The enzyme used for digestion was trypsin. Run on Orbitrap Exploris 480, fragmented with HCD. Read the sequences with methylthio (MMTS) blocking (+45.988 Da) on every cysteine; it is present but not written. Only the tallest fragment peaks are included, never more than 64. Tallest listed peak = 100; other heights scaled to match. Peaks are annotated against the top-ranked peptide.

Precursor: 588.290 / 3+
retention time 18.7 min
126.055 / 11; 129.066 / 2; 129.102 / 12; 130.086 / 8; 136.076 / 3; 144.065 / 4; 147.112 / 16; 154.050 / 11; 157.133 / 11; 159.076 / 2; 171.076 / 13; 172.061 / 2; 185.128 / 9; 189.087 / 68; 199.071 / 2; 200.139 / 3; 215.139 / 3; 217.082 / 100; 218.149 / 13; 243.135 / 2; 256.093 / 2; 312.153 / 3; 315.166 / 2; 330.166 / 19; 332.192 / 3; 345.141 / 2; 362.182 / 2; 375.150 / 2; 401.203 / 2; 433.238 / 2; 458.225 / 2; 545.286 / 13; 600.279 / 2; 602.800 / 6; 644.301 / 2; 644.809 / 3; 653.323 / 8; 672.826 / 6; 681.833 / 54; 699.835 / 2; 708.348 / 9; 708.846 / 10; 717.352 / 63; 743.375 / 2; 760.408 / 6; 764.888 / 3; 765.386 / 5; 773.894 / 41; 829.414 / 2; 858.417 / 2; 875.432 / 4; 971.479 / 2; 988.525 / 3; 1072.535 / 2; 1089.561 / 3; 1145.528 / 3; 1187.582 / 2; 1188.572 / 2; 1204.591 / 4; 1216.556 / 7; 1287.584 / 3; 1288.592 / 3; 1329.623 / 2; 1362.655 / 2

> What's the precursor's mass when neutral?
1761.848 Da = 3 × (m/z − 1.00728).

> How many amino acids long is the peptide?
A total of 17 residues.

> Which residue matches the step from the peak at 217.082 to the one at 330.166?
Delta = 113.084; match: leucine or isoleucine (L/I) (residue mass 113.084).

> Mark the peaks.
- internal AG, 129.066
- y1-H2O, 129.102
- y1-NH3, 130.086
- y1, 147.112
- internal LA-CO, 157.133
- internal GT, 159.076
- internal LA, 185.128
- a2, 189.087
- b2-H2O, 199.071
- y2-H2O, 200.139
- internal TL, 215.139
- b2, 217.082
- y2, 218.149
- internal EL, 243.135
- b3-H2O, 312.153
- y3-NH3, 315.166
- b3, 330.166
- y3, 332.192
- internal AGTD, 345.141
- internal GTDT, 375.150
- b4, 401.203
- y4, 433.238
- b5, 458.225
- y10^2+, 545.286
- b12-NH3^2+, 600.279
- y11^2+, 602.800
- y12-NH3^2+, 644.809
- y12^2+, 653.323
- y13-H2O^2+, 672.826
- y13^2+, 681.833
- y14-H2O^2+, 708.348
- y14-H2O^2+ iso1, 708.846
- y14^2+, 717.352
- y7-NH3, 743.375
- y7, 760.408
- y15-H2O^2+, 764.888
- y15-NH3^2+, 765.386
- y15^2+, 773.894
- y16-H2O^2+, 829.414
- y8, 875.432
- y9, 988.525
- y10-NH3, 1072.535
- y10, 1089.561
- y11, 1204.591
- y13, 1362.655

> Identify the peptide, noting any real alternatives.
* SELAGTDTLDRGNTNAK - 99%

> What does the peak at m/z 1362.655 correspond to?
You are looking at y13 at m/z 1362.655, which corresponds to the last 13 residues (GTDTLDRGNTNAK), charge 1+.

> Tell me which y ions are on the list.
y1, y2, y3, y4, y7, y8, y9, y10, y11, y12, y13, y14 and y15.

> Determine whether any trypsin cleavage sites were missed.
1, on the C-terminal side of R11.

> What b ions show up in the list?
b2, b3, b4 and b5.